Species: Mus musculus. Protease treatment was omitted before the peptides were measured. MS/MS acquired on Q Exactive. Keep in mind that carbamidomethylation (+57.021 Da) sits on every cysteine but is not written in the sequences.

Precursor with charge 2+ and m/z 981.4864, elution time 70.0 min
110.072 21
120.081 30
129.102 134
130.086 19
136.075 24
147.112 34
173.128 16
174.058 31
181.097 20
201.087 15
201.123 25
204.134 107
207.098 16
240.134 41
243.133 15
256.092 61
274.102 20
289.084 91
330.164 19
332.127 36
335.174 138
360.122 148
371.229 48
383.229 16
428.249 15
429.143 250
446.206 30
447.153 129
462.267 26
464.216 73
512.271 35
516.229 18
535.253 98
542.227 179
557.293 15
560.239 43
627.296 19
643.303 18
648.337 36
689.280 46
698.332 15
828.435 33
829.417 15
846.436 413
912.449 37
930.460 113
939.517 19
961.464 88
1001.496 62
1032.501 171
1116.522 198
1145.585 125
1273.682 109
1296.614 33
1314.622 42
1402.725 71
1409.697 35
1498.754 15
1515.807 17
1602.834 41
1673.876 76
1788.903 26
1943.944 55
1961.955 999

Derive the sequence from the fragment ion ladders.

The precursor, m/z 981.4864 with charge state 2+, has neutral mass 1960.958 Da.

We read the y series from the C-terminus, starting from water plus a proton (19.018):
y1 147.112: +128.094 = K
y2 204.134: +57.022 = G
y3 335.174: +131.040 = M
y4 464.216: +129.042 = E
y5 535.253: +71.037 = A
y6 648.337: +113.084 = L/I
y8 846.436: +198.099 = a mass that would fit P + T
y9 961.464: +115.028 = D
y10 1032.501: +71.037 = A
y11 1145.585: +113.084 = L/I
y12 1273.682: +128.097 = K
y13 1402.725: +129.043 = E
y14 1515.807: +113.082 = L/I
y15 1602.834: +87.027 = S
y16 1673.876: +71.042 = A
y17 1788.903: +115.027 = D
MH+ minus the last y ion: 173.06 = M with the terminal +42.01

b series, N-terminal end first, starting from the mass of a proton (1.007):
b1 174.058: +173.051 = M with the terminal +42.01
b2 289.084: +115.026 = D
b3 360.122: +71.038 = A
b4 447.153: +87.031 = S
b5 560.239: +113.086 = L/I
b6 689.280: +129.041 = E
b8 930.460: +241.180 = a mass that would fit K + L/I
b9 1001.496: +71.036 = A
b10 1116.522: +115.026 = D
b12 1314.622: +198.100 = a mass that would fit P + T
b14 1498.754: +184.132 = a mass that would fit A + L/I

From these steps alone: [Acetyl]-MDASLEKLAD[198.100]LAEMGK. L is written for L/I.

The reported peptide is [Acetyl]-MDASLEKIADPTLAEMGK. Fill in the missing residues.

Gap 198.100 -> PT (198.100)
Peptide mass: 1960.949 Da (calculated).

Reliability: 99%
Explained peaks: y1 (147.112) | y2 (204.134) | y3 (335.174) | y4 (464.216) | y5 (535.253) | y6 (648.337) | y8 (846.436) | y9 (961.464) | y10 (1032.501) | y11 (1145.585) | y12 (1273.682) | y13 (1402.725) | y14 (1515.807) | y15 (1602.834) | y16 (1673.876) | y17 (1788.903) | b1 (174.058) | b2 (289.084) | b3 (360.122) | b4 (447.153) | b5 (560.239) | b6 (689.280) | b8 (930.460) | b9 (1001.496) | b10 (1116.522) | b12 (1314.622) | b14 (1498.754) | y1-H2O (129.102) | y1-NH3 (130.086) | y4-H2O (446.206) | y8-H2O (828.435) | y8-NH3 (829.417) | b4-H2O (429.143) | b5-H2O (542.227) | b8-H2O (912.449) | b12-H2O (1296.614) | b13-H2O (1409.697) | a3 (332.127) | precursor (1961.955) | internal SL-CO (173.128) | internal AE (201.087) | internal SL (201.123) | internal LE (243.133) | internal DAS-H2O (256.092) | internal DAS (274.102) | internal SLE (330.164) | internal LEK (371.229) | internal PTLA (383.229) | internal KIAD (428.249) | internal PTLAE (512.271)